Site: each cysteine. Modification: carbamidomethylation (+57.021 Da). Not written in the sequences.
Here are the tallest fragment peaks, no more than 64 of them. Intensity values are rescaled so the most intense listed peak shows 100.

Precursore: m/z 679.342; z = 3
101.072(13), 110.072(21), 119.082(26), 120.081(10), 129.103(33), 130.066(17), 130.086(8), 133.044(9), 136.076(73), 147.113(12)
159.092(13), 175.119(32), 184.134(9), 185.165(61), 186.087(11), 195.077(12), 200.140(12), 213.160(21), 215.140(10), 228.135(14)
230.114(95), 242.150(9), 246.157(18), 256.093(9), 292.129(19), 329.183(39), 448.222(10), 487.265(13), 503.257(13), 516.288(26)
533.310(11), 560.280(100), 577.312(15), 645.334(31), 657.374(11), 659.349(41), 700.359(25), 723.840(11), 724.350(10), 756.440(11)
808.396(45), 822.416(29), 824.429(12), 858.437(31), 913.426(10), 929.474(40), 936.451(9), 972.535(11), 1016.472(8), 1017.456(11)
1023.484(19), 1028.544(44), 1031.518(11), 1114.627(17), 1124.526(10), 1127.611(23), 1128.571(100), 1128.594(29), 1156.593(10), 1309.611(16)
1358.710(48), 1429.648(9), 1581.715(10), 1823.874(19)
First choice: LVTLYHNATSQYENVQR
Estimated confidence: secure
Modified residues: none
Calculated mass: 2035.0123 Da
Bond coverage: 10 of 16
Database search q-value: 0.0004
Protein match: Uncharacterized protein (Tb08.29H22.780, Q57VZ5)
Protein's organism: Trypanosoma brucei
Observed mass: 2035.004 Da
Residues whose order the peaks leave open: L1-V2, T3-Y5, N7-A8, N14-Q16
Peak annotations: [(101.072, "imm(Q)"), (110.072, "imm(H)"), (136.076, "imm(Y)"), (175.119, "y1"), (185.165, "a2"), (213.160, "b2"), (516.288, "y4"), (645.334, "y5"), (723.840, "y12^2"), (808.396, "y6"), (824.429, "b7-NH3"), (936.451, "y7"), (1023.484, "y8"), (1124.526, "y9"), (1309.611, "y11"), (1429.648, "y12-NH3"), (1823.874, "y15")]

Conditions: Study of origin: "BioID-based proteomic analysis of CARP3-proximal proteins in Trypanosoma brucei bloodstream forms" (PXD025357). In terms of species, the sample is from Trypanosoma brucei. Sample details: material: cells; time: bloodstream form. Peptides were produced with trypsin as the protease. Data were collected on Q Exactive. Fragment m/z values are singly charged equivalents where a charge could be assigned, and as recorded otherwise.